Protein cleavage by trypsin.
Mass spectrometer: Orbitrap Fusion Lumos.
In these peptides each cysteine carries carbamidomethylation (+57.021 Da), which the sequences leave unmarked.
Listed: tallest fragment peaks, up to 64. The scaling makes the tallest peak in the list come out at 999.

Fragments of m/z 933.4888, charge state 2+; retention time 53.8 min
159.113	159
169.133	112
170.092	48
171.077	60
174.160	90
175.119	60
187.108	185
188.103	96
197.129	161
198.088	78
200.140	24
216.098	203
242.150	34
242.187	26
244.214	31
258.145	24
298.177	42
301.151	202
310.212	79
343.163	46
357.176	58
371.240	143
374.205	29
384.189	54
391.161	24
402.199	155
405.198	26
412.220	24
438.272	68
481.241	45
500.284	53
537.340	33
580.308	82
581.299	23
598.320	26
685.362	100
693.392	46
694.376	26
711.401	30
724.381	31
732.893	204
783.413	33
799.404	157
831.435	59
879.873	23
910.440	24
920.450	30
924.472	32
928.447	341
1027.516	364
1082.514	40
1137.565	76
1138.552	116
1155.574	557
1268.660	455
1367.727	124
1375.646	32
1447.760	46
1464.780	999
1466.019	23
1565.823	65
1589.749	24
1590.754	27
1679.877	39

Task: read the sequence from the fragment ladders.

A precursor at m/z 933.4888 with charge 2+ means a neutral mass of 1864.963 Da.

The y ladder begins at 19.018 (water plus a proton) and is read from the C-terminus:
y1 175.119: +156.101 = R
y3 371.240: +196.121 = possibly P + V (order not shown)
y4 500.284: +129.044 = E
y6 685.362: +185.078 = possibly A + N, or G + Q (order not shown)
y7 799.404: +114.042 = N
y8 928.447: +129.043 = E
y9 1027.516: +99.069 = V
y10 1155.574: +128.058 = Q
y11 1268.660: +113.086 = L/I
y12 1367.727: +99.067 = V
y13 1464.780: +97.053 = P
y14 1565.823: +101.043 = T
y15 1679.877: +114.054 = N
Gap between the last y ion and the whole peptide (MH+): 186.09 = possibly W, or S + V (order not shown)

Reading the b ions from the N-terminus, with a proton (1.007) as the start:
b2 187.108: +186.101 = possibly S + V (order not shown)
b3 301.151: +114.043 = N
b4 402.199: +101.048 = T
b6 598.320: +196.121 = possibly P + V (order not shown)
b7 711.401: +113.081 = L/I

The steps fix [186.101]NTPVLQVEN[185.078]E[196.121]R, where a mass stands for residues that they leave open. Mass does not tell L from I, so L stands for either.

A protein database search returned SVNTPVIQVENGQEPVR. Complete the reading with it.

SV weighs 186.100, for the gap of 186.101.
GQ weighs 185.080, for the gap of 185.078.
PV weighs 196.121, for the gap of 196.121.
The whole peptide comes to 1864.964 Da, against 1864.963 measured.

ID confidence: 99%
Fragment annotation:
m/z 159.113: a2
m/z 169.133: int. PV-CO
m/z 175.119: y1
m/z 187.108: b2
m/z 188.103: int. NT-CO
m/z 197.129: int. PV
m/z 198.088: int. NT-H2O
m/z 216.098: int. NT
m/z 242.150: int. IQ
m/z 298.177: int. TPV
m/z 301.151: b3
m/z 310.212: int. PVI
m/z 343.163: int. VEN
m/z 357.176: int. QVE
m/z 371.240: y3
m/z 374.205: a4
m/z 384.189: b4-H2O
m/z 402.199: b4
m/z 412.220: int. VNTP
m/z 438.272: int. PVIQ
m/z 481.241: b5-H2O
m/z 500.284: y4
m/z 537.340: int. PVIQV
m/z 580.308: b6-H2O
m/z 581.299: b6-NH3
m/z 598.320: b6
m/z 685.362: y6
m/z 693.392: b7-H2O
m/z 694.376: b7-NH3
m/z 711.401: b7
m/z 724.381: y13-NH3(2+)
m/z 732.893: y13(2+)
m/z 783.413: y14(2+)
m/z 799.404: y7
m/z 831.435: y15-H2O(2+)
m/z 910.440: y8-H2O
m/z 928.447: y8
m/z 1027.516: y9
m/z 1137.565: y10-H2O
m/z 1138.552: y10-NH3
m/z 1155.574: y10
m/z 1268.660: y11
m/z 1367.727: y12
m/z 1447.760: y13-NH3
m/z 1464.780: y13
m/z 1565.823: y14
m/z 1679.877: y15